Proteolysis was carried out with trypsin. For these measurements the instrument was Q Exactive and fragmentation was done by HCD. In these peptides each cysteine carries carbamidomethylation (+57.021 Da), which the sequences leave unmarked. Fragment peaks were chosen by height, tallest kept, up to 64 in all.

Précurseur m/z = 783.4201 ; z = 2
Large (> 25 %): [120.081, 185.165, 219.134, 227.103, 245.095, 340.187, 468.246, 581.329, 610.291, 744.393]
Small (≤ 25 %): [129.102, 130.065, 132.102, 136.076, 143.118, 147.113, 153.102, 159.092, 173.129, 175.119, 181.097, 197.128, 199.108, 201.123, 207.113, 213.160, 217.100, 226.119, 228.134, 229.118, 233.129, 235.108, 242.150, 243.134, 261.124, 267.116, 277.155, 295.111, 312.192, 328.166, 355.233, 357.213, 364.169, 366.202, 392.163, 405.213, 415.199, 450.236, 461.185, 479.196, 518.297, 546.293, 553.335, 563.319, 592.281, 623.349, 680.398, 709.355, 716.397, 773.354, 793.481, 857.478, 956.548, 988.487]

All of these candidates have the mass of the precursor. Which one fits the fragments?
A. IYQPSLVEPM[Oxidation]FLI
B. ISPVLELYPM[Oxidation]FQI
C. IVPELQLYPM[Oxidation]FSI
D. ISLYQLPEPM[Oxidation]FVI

Best fit: C
Ion types: b and y; matched: 3 for A, 2 for B, 9 for C and 2 for D.

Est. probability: 99%
Annotated peaks:
610.291 → y5
120.081 → Imm-F
468.246 → int. PELQ
744.393 → int. PELQLY
340.187 → int. PEL
581.329 → int. PELQL
185.165 → a2
219.134 → y2
392.163 → int. PM[Oxidation]F
479.196 → int. PM[Oxidation]FS
546.293 → y5-CH4SO
136.076 → Imm-Y
213.160 → b2
201.123 → y2-H2O
355.233 → int. LQL
132.102 → y1
773.354 → y6
405.213 → int. QLY
709.355 → y6-CH4SO
592.281 → y5-H2O
366.202 → y3
518.297 → int. LQLY
680.398 → b6
793.481 → b7
956.548 → b8